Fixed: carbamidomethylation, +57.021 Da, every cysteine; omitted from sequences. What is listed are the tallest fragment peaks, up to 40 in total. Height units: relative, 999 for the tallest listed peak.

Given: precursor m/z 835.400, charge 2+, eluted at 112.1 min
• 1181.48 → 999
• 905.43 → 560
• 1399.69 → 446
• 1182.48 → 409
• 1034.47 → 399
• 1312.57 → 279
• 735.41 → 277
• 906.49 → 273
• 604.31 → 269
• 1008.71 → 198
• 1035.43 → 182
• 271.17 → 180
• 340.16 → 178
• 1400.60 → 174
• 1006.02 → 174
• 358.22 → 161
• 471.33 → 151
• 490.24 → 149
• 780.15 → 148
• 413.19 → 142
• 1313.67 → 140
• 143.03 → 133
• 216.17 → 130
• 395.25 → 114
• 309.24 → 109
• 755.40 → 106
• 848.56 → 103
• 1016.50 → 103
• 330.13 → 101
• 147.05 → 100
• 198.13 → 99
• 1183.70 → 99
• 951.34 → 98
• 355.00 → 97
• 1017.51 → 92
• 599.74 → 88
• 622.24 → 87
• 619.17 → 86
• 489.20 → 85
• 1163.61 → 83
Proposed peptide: AAQSMFEGLMNTLEK
Conf.: high
Also possible: none
Modified residues: none
Monoisotopic mass: 1668.7851 Da
Matched intensity: 76%
Backbone bonds with an ion: 11 of 14
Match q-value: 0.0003
Species: Danio rerio
Observed mass: 1668.785 Da
Assignments:
b2	143.03
y1	147.05
b3	271.17
a4	330.13
b4-H2O	340.16
b4	358.22
b5	489.20
y4	490.24
y5	604.31
b6-NH3	619.17
y6	735.41
y13-H2O 2+	755.40
y7	848.56
y8	905.43
y8 isotope	906.49
y9-H2O	1016.50
y9	1034.47
y9 isotope	1035.43
y10	1181.48
y10 isotope	1182.48
y11	1312.57
y11 isotope	1313.67
y12	1399.69
y12 isotope	1400.60

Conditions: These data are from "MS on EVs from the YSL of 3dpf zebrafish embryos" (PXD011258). organism=Danio rerio. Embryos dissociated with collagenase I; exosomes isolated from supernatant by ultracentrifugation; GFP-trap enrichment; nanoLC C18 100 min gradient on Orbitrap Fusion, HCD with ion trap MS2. Conditions of this sample: material: extracellular vesicles. Proteolysis: trypsin. These are HCD spectra acquired on LTQ Orbitrap. Fragments were measured at unit resolution, so match them within 0.5 m/z.